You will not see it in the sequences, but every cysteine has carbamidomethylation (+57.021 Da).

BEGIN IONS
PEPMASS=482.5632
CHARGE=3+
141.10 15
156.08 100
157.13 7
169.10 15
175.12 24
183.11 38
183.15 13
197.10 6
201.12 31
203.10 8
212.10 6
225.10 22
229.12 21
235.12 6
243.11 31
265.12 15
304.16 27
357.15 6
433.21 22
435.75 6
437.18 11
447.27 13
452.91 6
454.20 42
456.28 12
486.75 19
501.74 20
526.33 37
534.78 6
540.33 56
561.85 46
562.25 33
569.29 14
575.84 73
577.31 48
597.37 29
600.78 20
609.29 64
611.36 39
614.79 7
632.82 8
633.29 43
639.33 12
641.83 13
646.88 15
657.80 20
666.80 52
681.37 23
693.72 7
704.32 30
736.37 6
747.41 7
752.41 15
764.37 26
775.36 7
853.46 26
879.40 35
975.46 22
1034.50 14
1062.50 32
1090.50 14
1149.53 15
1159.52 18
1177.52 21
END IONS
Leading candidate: LDSQYRASAPNSH (99%)
Precursor mass error: -1.2 ppm
Cleavages seen: 7 of 12
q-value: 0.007
Protein match: Eosinophil peroxidase (Epx, P49290)
Organism: Mus musculus
Precursor neutral mass: 1444.668 Da
Order taken from the database: S3-Q4, Y5-A9
Marked peaks: {"156.08": "y1", "201.12": "a2", "225.10": "y2-H2O", "229.12": "b2", "243.11": "y2", "357.15": "y3", "437.18": "y4-NH3", "454.20": "y4", "501.74": "y9 2+", "600.78": "y11-NH3 2+", "609.29": "y11 2+", "657.80": "y12-H2O 2+", "666.80": "y12 2+"}

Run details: The experiment did not involve protease digestion of the sample. Mass spectrometer: Q Exactive.